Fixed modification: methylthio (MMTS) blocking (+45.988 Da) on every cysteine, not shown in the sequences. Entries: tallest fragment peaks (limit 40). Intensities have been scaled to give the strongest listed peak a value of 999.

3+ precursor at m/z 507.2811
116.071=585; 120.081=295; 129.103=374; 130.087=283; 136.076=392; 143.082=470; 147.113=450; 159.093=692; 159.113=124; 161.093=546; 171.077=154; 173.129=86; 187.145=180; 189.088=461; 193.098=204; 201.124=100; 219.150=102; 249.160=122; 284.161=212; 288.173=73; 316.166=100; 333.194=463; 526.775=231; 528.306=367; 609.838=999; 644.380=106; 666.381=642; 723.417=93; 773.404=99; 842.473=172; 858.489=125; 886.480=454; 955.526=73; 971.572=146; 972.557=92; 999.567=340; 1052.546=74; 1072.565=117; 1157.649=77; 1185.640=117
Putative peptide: STLYGRPTPTLWK (confidence 99%)
Calculated monoisotopic mass: 1518.8195 Da; Precursor error: +1.3 ppm; Backbone bonds with an ion: 7 of 12; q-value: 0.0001; Protein match: Vacuolar basic amino acid transporter 4 (VBA4, Q04602); Precursor neutral mass: 1518.821 Da
Assignments: 147.113 [y1]; 333.194 [y2]; 644.380 [y5]; 842.473 [y7]; 528.306 [y9^2+]; 609.838 [y10^2+]; 666.381 [y11^2+]; 189.088 [b2]; 129.103 [y1-18]; 130.087 [y1-17]; 316.166 [y2-17]; 171.077 [b2-18]; 284.161 [b3-18]; 161.093 [a2]; 136.076 [immonium Y]; 159.093 [immonium W]

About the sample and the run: The sample derives from Saccharomyces cerevisiae. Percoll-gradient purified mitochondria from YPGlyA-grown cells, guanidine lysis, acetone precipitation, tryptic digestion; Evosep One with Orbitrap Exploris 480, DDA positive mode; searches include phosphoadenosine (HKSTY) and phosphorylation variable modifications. Experimental condition: material: mitochondria; method: Orbitrap Exploris 480, DDA positive mode. Peptides were generated by digestion with trypsin.